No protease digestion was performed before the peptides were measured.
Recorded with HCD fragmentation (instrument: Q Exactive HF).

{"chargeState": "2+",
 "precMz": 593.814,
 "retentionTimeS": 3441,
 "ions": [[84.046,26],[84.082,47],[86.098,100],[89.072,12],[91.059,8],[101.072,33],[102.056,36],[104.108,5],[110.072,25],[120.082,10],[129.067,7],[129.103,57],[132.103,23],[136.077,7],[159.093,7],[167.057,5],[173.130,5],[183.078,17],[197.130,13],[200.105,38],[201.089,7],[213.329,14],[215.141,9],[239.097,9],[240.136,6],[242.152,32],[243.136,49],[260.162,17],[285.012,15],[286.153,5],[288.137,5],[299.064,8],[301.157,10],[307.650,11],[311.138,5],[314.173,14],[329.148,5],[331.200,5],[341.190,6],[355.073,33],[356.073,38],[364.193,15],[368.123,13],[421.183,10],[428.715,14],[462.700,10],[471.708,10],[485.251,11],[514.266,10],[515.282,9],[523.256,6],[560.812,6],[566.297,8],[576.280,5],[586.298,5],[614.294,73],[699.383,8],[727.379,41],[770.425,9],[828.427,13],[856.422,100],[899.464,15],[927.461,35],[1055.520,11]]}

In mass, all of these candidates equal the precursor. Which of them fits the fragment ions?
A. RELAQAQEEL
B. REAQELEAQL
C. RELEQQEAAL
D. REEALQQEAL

B, REAQELEAQL.

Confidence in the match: 99%
Marked peaks: imm E-H2O (84.05); imm L/I (86.10); imm Q (101.07); imm E (102.06); y1 (132.10); internal EA-H2O (183.08); internal AQ (200.11); internal EA (201.09); y2-H2O (242.15); y2-NH3 (243.14); y2 (260.16); b2 (286.15); b5^2 (307.65); internal EAQ-H2O (311.14); y3-NH3 (314.17); internal EAQ (329.15); y3 (331.20); b6^2 (364.19); b7^2 (428.72); b4 (485.25); a5 (586.30); b5 (614.29); a6 (699.38); b6 (727.38); a7 (828.43); b7 (856.42); a8 (899.46); b8 (927.46); b9 (1055.52)